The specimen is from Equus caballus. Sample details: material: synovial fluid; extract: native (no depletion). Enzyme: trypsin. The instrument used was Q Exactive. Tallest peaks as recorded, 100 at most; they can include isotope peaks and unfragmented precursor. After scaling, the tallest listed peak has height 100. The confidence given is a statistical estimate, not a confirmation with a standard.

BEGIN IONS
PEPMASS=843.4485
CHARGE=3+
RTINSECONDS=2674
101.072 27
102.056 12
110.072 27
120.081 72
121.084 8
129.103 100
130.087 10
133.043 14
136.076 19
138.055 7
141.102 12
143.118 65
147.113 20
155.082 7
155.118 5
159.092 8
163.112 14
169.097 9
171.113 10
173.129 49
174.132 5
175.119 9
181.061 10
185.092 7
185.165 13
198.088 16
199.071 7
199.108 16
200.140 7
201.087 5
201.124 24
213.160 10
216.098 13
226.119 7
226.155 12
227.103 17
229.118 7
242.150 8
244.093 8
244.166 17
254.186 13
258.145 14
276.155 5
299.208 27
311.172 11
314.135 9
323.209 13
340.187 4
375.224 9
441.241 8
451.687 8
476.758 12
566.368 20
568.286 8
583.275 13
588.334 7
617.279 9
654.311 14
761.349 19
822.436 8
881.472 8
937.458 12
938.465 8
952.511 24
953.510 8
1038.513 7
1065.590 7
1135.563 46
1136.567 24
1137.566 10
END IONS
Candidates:
1) [Carbamidomethyl]-LKPELGGEALQSLPTDFSNVVEK 80%
2) LK[Carbamidomethyl]PELGGEALQSLPTDFSNVVEK 5%
Positional isomers that this scan does not fully resolve.
Protein match: Afamin (AFM, F7B3I5)
Protein positions: 557-579
Measured neutral mass: 2527.324 Da
Labelled peaks (top candidate): 147.113 [y1], 276.155 [y2], 375.224 [y3], 588.334 [y5], 822.436 [y7], 937.458 [y8], 1038.513 [y9], 1135.563 [y10], 568.286 [y10^2+], 171.113 [b1], 299.208 [b2], 881.472 [b8], 441.241 [b8^2+], 952.511 [b9], 476.758 [b9^2+], 1065.590 [b10], 129.103 [y1-H2O], 130.087 [y1-NH3], 258.145 [y2-H2O], 141.102 [b2-H2O^2+], 143.118 [a1], 244.093 [internal GGE], 314.135 [internal PTD], 340.187 [internal PEL], 583.275 [internal PELGGE], 101.072 [Q immonium], 102.056 [E immonium], 120.081 [F immonium], 121.084 [F immonium 13C], 938.465 [y8 13C], 953.510 [b9 13C], 1136.567 [y10 13C], 1137.566 [y10 13C2]